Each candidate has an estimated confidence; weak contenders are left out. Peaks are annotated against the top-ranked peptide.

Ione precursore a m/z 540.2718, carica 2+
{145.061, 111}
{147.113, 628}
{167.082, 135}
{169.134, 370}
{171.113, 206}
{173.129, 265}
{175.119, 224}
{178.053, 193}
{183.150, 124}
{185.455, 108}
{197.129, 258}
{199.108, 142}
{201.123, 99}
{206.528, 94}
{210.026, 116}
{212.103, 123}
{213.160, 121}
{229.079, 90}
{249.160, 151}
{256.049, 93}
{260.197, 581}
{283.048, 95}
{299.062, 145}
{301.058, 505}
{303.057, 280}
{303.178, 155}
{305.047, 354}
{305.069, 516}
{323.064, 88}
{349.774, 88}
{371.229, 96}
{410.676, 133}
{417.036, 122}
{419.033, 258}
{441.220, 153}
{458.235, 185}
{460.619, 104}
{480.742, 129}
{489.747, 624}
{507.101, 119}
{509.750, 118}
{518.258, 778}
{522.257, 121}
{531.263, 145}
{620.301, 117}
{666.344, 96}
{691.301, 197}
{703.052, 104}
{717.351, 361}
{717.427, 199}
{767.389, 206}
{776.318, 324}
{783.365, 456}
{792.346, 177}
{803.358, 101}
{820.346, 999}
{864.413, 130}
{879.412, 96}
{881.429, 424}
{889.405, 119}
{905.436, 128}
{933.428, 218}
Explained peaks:
m/z 147.113: y1
m/z 171.113: a2
m/z 199.108: b2
m/z 260.197: y2
m/z 441.220: y8 2+
m/z 480.742: y9-H2O 2+
m/z 489.747: y9 2+
m/z 531.263: precursor-H2O 2+
m/z 666.344: y6
m/z 767.389: y7
m/z 792.346: a8
m/z 820.346: b8
m/z 864.413: y8-NH3
m/z 881.429: y8
m/z 905.436: a9
m/z 933.428: b9
Possible peptides:
#1 TPNTSPAELK with a sodium ion in place of a proton (+21.982 Da); the site is not settled	0.90
Protein match: Vitamin D-binding protein (Gc, P21614) | Protein's organism: Mus musculus | Observed mass: 1078.529 Da

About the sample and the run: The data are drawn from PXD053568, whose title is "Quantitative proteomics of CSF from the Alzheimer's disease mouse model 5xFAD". Organism of origin: Mus musculus. The digestion used trypsin. Acquisition: HCD on Q Exactive HF.